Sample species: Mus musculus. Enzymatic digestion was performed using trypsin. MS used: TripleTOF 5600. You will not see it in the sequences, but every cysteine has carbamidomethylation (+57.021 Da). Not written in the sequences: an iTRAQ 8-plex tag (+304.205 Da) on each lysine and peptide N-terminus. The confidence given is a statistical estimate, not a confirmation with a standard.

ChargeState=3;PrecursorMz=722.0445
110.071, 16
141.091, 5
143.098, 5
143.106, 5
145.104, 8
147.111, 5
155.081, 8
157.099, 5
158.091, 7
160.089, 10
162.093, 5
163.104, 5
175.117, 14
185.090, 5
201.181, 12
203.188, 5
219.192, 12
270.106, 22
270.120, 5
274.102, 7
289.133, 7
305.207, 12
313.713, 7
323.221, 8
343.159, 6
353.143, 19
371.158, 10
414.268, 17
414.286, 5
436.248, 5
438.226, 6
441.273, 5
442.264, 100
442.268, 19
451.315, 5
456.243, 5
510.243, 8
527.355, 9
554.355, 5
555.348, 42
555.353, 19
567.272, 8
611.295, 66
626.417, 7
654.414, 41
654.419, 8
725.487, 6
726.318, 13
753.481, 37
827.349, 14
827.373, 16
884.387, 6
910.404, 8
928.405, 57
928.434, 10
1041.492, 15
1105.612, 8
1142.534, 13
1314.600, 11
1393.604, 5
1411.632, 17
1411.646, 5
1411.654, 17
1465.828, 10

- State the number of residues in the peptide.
  It contains 17 residues.

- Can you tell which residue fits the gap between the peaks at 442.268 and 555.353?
  Peak-to-peak difference 113.085; matches leucine or isoleucine (L/I), residue mass 113.084.

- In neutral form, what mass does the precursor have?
  It comes to 2163.112 Da, via (m/z − 1.00728) × 3.

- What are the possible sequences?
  {"HLVVPGDTITTDTGFMR": "99%"}

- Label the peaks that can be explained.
  110.07	imm. H
158.09	y1-NH3
175.12	y1
270.11	internal-PGD
274.10	internal-GDT
289.13	y2-NH3
414.27	a1
442.27	b1
510.24	y4
527.36	a2
555.35	b2
611.30	y5
626.42	a3
654.42	b3
725.49	a4
726.32	y6
753.48	b4
827.37	y7
910.40	y8-H2O
928.43	y8
1041.49	y9
1105.61	b8-H2O
1142.53	y10
1314.60	y12
1393.60	y13-H2O
1411.65	y13

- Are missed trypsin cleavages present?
  It has none.

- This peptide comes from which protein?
  Exosome complex component RRP4 (Exosc2, Q8VBV3), residues 25 to 41.